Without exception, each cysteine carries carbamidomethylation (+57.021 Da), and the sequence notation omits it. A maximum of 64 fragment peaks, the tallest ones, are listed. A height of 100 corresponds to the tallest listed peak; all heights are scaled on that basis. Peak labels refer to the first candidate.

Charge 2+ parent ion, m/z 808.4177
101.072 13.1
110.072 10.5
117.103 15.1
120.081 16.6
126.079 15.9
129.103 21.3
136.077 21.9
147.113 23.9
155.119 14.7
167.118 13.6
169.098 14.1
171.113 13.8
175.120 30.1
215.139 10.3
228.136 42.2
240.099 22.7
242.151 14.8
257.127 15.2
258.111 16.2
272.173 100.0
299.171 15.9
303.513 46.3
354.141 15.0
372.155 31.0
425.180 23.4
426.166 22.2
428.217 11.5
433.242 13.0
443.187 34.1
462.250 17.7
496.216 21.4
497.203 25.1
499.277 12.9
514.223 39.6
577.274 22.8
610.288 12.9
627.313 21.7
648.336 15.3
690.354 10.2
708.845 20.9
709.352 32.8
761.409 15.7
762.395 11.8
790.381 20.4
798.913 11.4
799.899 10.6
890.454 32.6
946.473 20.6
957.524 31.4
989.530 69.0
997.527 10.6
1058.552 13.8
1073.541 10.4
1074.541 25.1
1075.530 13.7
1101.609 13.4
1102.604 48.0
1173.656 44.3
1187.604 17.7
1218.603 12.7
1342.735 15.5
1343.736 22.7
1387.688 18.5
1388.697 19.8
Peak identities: 147.113 is y1 | 433.242 is y4 | 648.336 is y6 | 761.409 is y7 | 890.454 is y8 | 989.530 is y9 | 1102.604 is y10 | 1173.656 is y11 | 258.111 is b2 | 372.155 is b3 | 443.187 is b4 | 514.223 is b5 | 627.313 is b6 | 129.103 is y1-H2O | 240.099 is b2-H2O | 354.141 is b3-H2O | 425.180 is b4-H2O | 426.166 is b4-NH3 | 496.216 is b5-H2O | 497.203 is b5-NH3 | 610.288 is b6-NH3 | 709.352 is b7-NH3 | 799.899 is precursor-NH3^2+ | 257.127 is internal NAA | 101.072 is imm(Q)
Best candidate: [+42.0106]-TNNAAIVELSQTANK
Probability correct: 99%
Modifications: acetylation on the N-terminus; Formula: C67H114N20O26; Cleavages seen: 10 of 14; Source protein: HPr family phosphocarrier protein (KB449_15890, A0ABT6TI19); Location: 2-16

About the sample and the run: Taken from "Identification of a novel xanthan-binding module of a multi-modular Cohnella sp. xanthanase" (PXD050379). Source species: Cohnella sp. The sample: strain: 56 VKM B-36720; genome: JAZDQE000000000; material: culture supernatant (secretome); extract: in-gel tryptic digest. Digestion enzyme: trypsin. Mass spectrometer Q Exactive HF, fragmentation HCD.